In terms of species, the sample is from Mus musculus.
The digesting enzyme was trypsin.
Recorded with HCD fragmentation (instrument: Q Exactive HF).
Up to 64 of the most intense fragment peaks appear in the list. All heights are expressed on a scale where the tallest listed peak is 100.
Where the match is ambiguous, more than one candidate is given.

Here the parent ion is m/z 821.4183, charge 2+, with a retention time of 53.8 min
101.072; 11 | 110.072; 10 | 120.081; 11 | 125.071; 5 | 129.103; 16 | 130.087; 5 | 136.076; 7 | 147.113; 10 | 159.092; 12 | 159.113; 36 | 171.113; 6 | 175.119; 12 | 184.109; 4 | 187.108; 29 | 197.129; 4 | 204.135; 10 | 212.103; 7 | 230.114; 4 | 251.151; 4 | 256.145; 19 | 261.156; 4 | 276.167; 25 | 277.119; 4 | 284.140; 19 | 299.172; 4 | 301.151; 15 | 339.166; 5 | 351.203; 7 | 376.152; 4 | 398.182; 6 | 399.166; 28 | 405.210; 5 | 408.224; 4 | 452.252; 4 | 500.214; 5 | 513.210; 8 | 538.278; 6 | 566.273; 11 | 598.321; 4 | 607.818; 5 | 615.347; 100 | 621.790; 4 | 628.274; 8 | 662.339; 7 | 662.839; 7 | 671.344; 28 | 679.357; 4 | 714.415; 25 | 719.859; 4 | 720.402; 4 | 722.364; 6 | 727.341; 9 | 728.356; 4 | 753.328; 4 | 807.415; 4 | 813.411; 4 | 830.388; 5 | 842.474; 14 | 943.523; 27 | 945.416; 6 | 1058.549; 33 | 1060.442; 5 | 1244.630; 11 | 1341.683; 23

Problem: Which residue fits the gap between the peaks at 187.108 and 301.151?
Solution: Here the gap is 114.043, a match for asparagine (N) with its residue mass of 114.043.

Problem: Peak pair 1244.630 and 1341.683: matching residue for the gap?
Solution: That is a gap of 97.053, so it matches proline (P) (residue mass 97.053).

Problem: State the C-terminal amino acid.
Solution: Arginine [R].

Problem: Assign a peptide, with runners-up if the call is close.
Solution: SVNPWDTQVPLETR
Conf.: 0.99

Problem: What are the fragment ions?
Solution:
imm Q 101.07
imm W 159.09
a2+ 159.11
y1+ 175.12
internal-NP-CO 184.11
b2+ 187.11
internal-VP 197.13
internal-NP 212.10
internal-TQ 230.11
internal-PW-CO 256.15
y2+ 276.17
internal-PW 284.14
b3+ 301.15
internal-NPW 398.18
internal-PWD 399.17
y3+ 405.21
internal-PWDT 500.21
internal-NPWD 513.21
b5-H2O+ 566.27
y5-NH3+ 598.32
y5+ 615.35
internal-PWDTQ 628.27
y11-H2O++ 662.34
y11-H2O++ isotope 662.84
y11++ 671.34
y6+ 714.42
y12-NH3++ 719.86
internal-PWDTQV 727.34
y7+ 842.47
y8+ 943.52
y9+ 1058.55
y10+ 1244.63
y11+ 1341.68

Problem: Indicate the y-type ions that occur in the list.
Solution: y1, y2, y3, y5, y6, y7, y8, y9, y10 and y11.

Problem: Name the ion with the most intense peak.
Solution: The identity of the m/z 615.347 peak is y5+: the last 5 residues (PLETR), charge 1+.